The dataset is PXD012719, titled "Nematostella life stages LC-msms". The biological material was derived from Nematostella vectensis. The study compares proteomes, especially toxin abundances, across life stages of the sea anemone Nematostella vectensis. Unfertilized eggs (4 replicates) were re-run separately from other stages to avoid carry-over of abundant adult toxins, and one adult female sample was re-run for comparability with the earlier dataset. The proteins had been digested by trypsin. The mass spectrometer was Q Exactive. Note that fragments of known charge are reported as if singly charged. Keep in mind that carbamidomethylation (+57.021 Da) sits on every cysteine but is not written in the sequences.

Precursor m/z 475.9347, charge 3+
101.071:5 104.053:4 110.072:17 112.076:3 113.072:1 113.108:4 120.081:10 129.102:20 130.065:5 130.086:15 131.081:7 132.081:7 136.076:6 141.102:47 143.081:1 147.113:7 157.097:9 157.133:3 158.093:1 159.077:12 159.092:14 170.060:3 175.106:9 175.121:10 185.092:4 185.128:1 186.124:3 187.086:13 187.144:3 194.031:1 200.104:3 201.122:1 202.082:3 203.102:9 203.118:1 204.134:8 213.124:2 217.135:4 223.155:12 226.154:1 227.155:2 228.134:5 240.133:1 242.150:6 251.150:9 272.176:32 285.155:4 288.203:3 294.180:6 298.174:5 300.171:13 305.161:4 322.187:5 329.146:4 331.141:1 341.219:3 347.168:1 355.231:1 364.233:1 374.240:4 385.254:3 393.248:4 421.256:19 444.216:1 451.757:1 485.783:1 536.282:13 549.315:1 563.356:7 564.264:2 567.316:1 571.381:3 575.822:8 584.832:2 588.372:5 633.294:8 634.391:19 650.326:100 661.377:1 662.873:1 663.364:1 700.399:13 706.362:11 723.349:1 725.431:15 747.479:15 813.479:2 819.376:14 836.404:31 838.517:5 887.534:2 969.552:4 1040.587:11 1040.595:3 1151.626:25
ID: TGVQAMLHLTGLGK, probability 0.99
PTMs: none; Chemical formula: C62H108N18O18S; Backbone bonds with an ion: 11 of 13; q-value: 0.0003; From protein: Solute carrier family 12 member 2 (NEMVEDRAFT_v1g238013, A7RG55); Residues: 645-658; Taxon: Nematostella vectensis; Precursor neutral mass: 1424.782 Da; Order taken from the database: L9-T10, G11-L12
What each peak is: imm(Q) (101.071), imm(M) (104.053), imm(H) (110.072), y1-H2O (129.102), y1-NH3 (130.086), a2 (131.081), y1 (147.113), b2 (159.077), y2-H2O (186.124), y2 (204.134), b3-H2O (240.133), y4 (374.240), y11-H2O^2+ (575.822), y11^2+ (584.832), y6 (588.372), y13^2+ (662.873), y7 (725.431), y8 (838.517), y9 (969.552), y10 (1040.595), y11-NH3 (1151.626)